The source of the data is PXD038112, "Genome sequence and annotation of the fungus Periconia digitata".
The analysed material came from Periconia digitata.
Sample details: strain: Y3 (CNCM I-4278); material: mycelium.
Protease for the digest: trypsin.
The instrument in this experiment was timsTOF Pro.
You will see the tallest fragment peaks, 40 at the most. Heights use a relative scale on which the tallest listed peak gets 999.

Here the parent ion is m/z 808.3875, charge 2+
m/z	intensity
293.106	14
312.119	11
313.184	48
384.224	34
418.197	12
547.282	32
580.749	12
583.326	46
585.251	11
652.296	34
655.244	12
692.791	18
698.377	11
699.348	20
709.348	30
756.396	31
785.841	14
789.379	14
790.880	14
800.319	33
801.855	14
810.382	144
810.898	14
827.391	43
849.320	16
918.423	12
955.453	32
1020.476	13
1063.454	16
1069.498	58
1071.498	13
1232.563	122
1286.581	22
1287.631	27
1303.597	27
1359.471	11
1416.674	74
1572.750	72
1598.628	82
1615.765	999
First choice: [Carbamyl]-GVIAYNQEDGTIHR
Estimated confidence: 85%
Modifications: carbamylation on the N-terminus; Formula: C68H106N22O24; Calculated mass: 1614.7750 Da; Intensity explained: 71%; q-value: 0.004; Source protein: Succinate dehydrogenase [ubiquinone] flavoprotein subunit, mitochondrial (PDIGIT_LOCUS4577, A0A9W4XH75); Position in protein: 301-314; Taxon: Periconia digitata; Precursor neutral mass: 1614.760 Da
What each peak is:
b3	313.184
b4	384.224
b5	547.282
y5	583.326
y11(2+)	652.296
b7	789.379
y7	827.391
b8	918.423
y8	955.453
y9	1069.498
y10	1232.563
b12-H2O	1286.581
y11	1303.597
y12	1416.674
p	1615.765